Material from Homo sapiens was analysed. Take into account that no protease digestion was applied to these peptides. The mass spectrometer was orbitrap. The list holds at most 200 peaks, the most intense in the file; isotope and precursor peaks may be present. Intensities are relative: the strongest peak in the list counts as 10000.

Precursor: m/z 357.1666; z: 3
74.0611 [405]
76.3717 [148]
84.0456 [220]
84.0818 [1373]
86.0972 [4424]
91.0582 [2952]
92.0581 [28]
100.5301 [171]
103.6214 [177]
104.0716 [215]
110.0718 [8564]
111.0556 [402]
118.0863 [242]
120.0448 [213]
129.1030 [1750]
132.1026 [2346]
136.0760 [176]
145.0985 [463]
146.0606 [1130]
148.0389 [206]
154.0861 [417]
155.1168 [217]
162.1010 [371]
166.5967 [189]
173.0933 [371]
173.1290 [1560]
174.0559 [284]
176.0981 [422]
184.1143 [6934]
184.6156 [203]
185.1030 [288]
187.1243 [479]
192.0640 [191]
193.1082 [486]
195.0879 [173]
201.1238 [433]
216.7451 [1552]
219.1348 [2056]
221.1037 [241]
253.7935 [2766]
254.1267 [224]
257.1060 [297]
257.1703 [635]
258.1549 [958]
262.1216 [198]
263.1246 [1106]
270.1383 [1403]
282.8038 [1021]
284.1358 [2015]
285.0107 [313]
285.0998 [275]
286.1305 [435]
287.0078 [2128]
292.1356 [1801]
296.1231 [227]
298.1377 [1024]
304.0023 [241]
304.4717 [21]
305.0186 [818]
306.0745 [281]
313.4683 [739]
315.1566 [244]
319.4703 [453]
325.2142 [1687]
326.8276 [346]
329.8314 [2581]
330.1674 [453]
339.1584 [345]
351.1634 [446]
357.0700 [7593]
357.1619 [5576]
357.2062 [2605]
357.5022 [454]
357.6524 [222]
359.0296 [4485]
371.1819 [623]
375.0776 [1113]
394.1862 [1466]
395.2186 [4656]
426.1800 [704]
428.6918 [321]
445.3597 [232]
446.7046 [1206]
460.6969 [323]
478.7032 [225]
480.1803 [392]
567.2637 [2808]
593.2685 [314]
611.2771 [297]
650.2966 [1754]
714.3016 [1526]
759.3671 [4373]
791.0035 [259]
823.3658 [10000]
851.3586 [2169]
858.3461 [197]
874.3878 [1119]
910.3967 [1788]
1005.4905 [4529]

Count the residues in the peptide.
Residue count: 9.

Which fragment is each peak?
[(132.1026, "y1+ +L"), (219.1348, "y2+ +S"), (258.1549, "b2+ +RT"), (395.2186, "b3+ +H"), (567.2637, "b5+ +GD"), (284.1358, "b5++"), (714.3016, "b6+ +M[+15.9949]"), (851.3586, "b7+ +H"), (426.1800, "b7++"), (201.1238, "y2-H2O+"), (611.2771, "y6-CH4SO+"), (874.3878, "b8-CH4SO+"), (460.6969, "b8-H2O++"), (823.3658, "a7+"), (351.1634, "p-H2O+++"), (74.0611, "immonium T"), (86.0972, "immonium L/I"), (110.0718, "immonium H")]

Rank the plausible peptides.
RTHGDM[+15.9949]HSL (confidence 0.99)

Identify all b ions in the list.
b2, b3, b5, b6 and b7.

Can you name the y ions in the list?
y1 and y2.

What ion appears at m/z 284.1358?
At m/z 284.1358 the ion is b5++, which denotes the first 5 residues (RTHGD), charge 2+.